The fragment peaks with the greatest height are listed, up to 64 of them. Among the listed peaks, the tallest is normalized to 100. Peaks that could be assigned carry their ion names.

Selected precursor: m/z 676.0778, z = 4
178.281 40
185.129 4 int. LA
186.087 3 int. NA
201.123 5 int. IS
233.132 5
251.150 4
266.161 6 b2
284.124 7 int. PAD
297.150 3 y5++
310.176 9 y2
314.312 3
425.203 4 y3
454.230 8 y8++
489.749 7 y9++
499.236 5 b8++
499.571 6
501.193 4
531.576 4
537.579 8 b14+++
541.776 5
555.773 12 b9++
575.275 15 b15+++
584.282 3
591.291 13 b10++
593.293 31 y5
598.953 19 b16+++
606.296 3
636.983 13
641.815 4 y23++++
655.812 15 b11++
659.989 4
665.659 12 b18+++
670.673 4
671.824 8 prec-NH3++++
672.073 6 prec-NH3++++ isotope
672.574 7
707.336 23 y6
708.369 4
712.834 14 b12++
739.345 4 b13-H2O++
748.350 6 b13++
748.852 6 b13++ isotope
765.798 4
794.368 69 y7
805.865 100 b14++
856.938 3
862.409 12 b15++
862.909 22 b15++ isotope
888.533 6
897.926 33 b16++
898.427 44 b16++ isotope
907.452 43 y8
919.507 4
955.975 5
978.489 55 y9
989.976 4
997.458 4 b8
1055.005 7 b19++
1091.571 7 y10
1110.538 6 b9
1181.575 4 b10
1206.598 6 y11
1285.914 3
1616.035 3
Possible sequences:
1) HKPWADDFLAENADIAISNPADYK (0.99)
Mods: none | Formula: C122H177N31O39 | Monoisotopic mass: 2700.2820 Da | Explained intensity: 82% | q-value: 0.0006 | From protein: tRNA (guanine-N(7)-)-methyltransferase (trmB, O34522) | Protein's organism: Bacillus subtilis | Residues the ladder does not order: P3-F8, P20-A21, Y23-K24

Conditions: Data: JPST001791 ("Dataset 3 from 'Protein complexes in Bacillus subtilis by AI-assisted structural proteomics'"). The sample was taken from Bacillus subtilis subsp. subtilis str. 168. Sample details: strain: 168; material: cells, soluble proteome; treatment: in-cell crosslinking with DSSO; extract: crosslinked peptides enriched by cation exchange and size exclusion chromatography. The protein sample was treated with trypsin for digestion. MS/MS acquired on Orbitrap Fusion Lumos.